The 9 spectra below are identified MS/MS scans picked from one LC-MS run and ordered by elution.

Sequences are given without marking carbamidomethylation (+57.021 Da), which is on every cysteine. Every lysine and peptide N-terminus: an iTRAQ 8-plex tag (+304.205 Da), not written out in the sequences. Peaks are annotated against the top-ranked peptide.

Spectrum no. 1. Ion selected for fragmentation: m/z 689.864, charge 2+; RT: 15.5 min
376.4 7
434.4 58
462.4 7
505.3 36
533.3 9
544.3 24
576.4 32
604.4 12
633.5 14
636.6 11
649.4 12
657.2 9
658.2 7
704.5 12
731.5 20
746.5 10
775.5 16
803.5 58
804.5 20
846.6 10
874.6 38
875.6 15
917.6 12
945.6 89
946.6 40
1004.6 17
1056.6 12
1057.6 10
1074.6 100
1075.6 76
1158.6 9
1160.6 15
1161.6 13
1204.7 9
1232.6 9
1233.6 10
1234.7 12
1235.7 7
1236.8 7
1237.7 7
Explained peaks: 434.4 b1 | 462.4 y4 | 505.3 b2 | 533.3 y5 | 576.4 b3 | 604.4 y6 | 633.5 b4 | 704.5 b5 | 746.5 y8 | 775.5 b6 | 803.5 y9 | 804.5 y9 M+1 | 846.6 b7 | 874.6 y10 | 875.6 y10 M+1 | 917.6 b8 | 945.6 y11 | 946.6 y11 M+1 | 1004.6 b9 | 1204.7 b11
Best hit: EAAGAAAASAER, very strong

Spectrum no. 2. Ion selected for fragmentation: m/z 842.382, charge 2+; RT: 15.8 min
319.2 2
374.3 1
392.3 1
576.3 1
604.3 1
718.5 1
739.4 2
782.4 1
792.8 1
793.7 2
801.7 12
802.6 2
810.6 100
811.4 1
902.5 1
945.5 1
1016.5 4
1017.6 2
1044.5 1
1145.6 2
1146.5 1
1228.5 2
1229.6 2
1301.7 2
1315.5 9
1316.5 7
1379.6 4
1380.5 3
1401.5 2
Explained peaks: 319.2 y3 | 392.3 b1 | 739.4 y6 | 782.4 b4 | 945.5 b5 | 1016.5 y8 | 1017.6 y8 M+1
Best hit: SM[Oxidation]ENYYQESGR, strong

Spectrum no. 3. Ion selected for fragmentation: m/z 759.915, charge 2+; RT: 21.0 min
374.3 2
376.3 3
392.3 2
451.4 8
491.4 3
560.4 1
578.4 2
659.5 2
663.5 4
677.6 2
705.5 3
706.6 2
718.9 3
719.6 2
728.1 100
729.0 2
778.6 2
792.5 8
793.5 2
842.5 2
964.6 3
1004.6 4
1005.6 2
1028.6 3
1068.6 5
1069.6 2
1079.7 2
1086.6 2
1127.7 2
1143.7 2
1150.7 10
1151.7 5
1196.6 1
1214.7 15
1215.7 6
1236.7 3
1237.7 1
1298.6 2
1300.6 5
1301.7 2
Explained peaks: 392.3 b1 | 451.4 y1 | 491.4 b2 | 560.4 b3-18 | 578.4 b3 | 659.5 b4-18 | 677.6 b4 | 792.5 b5 | 793.5 b5 M+1 | 1028.6 y6 | 1068.6 b7 | 1069.6 b7 M+1 | 1127.7 y7
Best hit: SVSVDM[Oxidation]EK, strong

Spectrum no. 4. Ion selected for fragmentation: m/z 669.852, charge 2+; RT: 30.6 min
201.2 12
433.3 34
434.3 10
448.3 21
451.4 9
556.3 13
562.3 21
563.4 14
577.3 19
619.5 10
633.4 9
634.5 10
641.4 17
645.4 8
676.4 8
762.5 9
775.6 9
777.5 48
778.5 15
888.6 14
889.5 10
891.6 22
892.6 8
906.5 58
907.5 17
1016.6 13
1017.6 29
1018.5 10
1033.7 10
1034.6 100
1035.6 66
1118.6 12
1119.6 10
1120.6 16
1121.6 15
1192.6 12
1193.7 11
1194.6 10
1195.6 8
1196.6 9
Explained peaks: 433.3 b1 | 434.3 b1 M+1 | 448.3 y3 | 562.3 b2 | 577.3 y4 | 645.4 b3-18 | 676.4 y5 | 762.5 b4 | 777.5 y6 | 778.5 y6 M+1 | 888.6 y7-18 | 891.6 b5 | 892.6 b5 M+1 | 906.5 y7 | 907.5 y7 M+1 | 1034.6 b6-17 | 1035.6 b6-17 M+1
Best hit: QETVECLR, very strong

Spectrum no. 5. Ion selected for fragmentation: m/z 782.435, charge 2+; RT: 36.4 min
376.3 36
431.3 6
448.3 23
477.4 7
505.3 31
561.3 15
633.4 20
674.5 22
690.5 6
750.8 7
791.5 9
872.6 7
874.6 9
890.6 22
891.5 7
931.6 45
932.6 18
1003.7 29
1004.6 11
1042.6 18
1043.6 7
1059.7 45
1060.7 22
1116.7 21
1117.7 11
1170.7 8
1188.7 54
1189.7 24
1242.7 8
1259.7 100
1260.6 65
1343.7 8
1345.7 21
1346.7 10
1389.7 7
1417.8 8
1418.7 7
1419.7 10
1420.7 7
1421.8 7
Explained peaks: 376.3 b1 | 431.3 y4-17 | 448.3 y4 | 477.4 a2 | 505.3 b2 | 561.3 y5 | 633.4 b3 | 674.5 y6 | 690.5 b4 | 791.5 b5 | 872.6 b6-18 | 874.6 y8 | 890.6 b6 | 891.5 b6 M+1 | 931.6 y9 | 932.6 y9 M+1 | 1003.7 b7 | 1004.6 b7 M+1 | 1042.6 y10-17 | 1043.6 y10-17 M+1 | 1059.7 y10 | 1060.7 y10 M+1 | 1116.7 b8 | 1117.7 b8 M+1 | 1170.7 y11-18 | 1188.7 y11 | 1189.7 y11 M+1 | 1242.7 b10-18 | 1389.7 b11
Best hit: AEQGTVLIGSER, very strong

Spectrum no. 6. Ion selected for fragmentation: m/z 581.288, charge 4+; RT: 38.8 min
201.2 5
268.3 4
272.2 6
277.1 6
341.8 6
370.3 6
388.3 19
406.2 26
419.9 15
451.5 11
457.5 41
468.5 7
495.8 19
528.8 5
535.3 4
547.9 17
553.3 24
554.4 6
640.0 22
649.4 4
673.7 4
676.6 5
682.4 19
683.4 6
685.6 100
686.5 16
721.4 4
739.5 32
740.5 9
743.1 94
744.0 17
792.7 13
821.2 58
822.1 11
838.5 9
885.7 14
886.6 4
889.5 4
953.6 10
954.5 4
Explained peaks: 457.5 y11^3+ | 495.8 y12^3+ | 547.9 y14^3+ | 553.3 b2 | 554.4 b2 M+1 | 640.0 y16^3+ | 676.6 y11-18^2+ | 682.4 b3 | 683.4 b3 M+1 | 685.6 y11^2+ | 721.4 b4-18 | 739.5 b4 | 740.5 b4 M+1 | 743.1 y12^2+ | 792.7 y13^2+ | 821.2 y14^2+ | 838.5 b5 | 885.7 y15^2+ | 953.6 b6 | 954.5 b6 M+1
Best hit: TFEGVDPQTTSM[Oxidation]RDVYR, strong

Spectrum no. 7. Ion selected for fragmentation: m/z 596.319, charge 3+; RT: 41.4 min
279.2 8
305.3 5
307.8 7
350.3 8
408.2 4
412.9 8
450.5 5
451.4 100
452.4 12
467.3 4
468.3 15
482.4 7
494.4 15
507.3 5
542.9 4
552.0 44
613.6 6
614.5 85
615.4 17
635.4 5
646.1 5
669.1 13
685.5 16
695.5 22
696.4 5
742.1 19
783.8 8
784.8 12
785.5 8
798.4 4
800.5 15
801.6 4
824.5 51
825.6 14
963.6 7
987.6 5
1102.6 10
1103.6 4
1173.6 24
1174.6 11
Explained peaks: 307.8 y2^2+ | 412.9 b4^2+ | 451.4 y1 | 452.4 y1 M+1 | 468.3 b1 | 482.4 y5^2+ | 494.4 b5^2+ | 542.9 b6-18^2+ | 552.0 b6^2+ | 614.5 y2 | 615.4 y2 M+1 | 669.1 b8^2+ | 685.5 y3 | 695.5 b3 | 696.4 b3 M+1 | 800.5 y4 | 801.6 y4 M+1 | 824.5 b4 | 825.6 b4 M+1 | 963.6 y5 | 987.6 b5 | 1102.6 b6 | 1103.6 b6 M+1 | 1173.6 b7 | 1174.6 b7 M+1
Best hit: YQVEYDAYK, very strong

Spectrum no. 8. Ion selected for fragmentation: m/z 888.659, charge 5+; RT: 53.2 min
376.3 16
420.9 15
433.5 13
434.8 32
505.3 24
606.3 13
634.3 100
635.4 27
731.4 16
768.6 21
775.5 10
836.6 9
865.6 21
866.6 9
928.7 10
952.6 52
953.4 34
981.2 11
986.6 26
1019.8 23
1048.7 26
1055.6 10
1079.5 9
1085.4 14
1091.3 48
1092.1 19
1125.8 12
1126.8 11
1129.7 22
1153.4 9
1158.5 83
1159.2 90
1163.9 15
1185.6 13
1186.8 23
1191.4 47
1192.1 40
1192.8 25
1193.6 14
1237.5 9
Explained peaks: 376.3 b1 | 433.5 y8^2+ | 434.8 b5^2+ | 505.3 b2 | 606.3 a3 | 634.3 b3 | 635.4 b3 M+1 | 731.4 b4 | 768.6 y7 | 836.6 y22^3+ | 865.6 y8 | 866.6 y8 M+1 | 952.6 y9 | 986.6 y26^3+ | 1048.7 y10-17 or y28^3+ | 1091.3 y29^3+ | 1125.8 b27^3+ | 1129.7 y30^3+ | 1158.5 y31^3+ | 1191.4 y32^3+
Best hit: AEEPHVSDQSVFSSEREVLQESERSQVISPPLAQAIR, strong

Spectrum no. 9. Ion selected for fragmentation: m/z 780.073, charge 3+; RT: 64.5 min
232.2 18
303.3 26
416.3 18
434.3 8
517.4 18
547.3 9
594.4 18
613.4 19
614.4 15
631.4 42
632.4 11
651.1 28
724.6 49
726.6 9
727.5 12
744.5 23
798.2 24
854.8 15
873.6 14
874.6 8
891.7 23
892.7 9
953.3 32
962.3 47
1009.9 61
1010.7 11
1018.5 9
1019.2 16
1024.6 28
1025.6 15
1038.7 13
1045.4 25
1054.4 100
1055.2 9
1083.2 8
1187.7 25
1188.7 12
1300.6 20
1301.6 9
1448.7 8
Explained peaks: 232.2 y2 | 303.3 y3 | 416.3 y4 | 434.3 b1 | 517.4 y5 | 547.3 b2 | 594.4 b7^2+ | 613.4 y6-18 | 631.4 y6 | 632.4 y6 M+1 | 651.1 b8^2+ | 724.6 b9^2+ | 726.6 y7-18 | 727.5 y7-17 | 744.5 y7 | 798.2 b10^2+ | 854.8 b11^2+ | 873.6 y8-18 | 891.7 y8 | 892.7 y8 M+1 | 953.3 y16^2+ | 962.3 b13^2+ | 1009.9 b14-18^2+ | 1018.5 b14^2+ | 1024.6 b6 | 1025.6 b6 M+1 | 1038.7 y9 | 1054.4 b15^2+ | 1187.7 b7 | 1188.7 b7 M+1 | 1300.6 b8 | 1301.6 b8 M+1
Best hit: EISNFEYLM[Oxidation]FLNTIAGR, very strong

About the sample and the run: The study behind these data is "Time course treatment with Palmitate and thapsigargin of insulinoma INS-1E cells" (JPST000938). Source species: Rattus rattus. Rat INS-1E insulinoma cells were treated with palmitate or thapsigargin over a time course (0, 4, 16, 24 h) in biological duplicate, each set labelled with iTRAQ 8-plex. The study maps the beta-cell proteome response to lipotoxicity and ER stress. Sample conditions: material: INS-1E insulinoma cells; strain: INS-1E. The proteins had been digested by trypsin. Acquisition details: instrument LTQ Orbitrap Velos, fragmentation CID. MS2 resolution: low (0.5 m/z tolerance).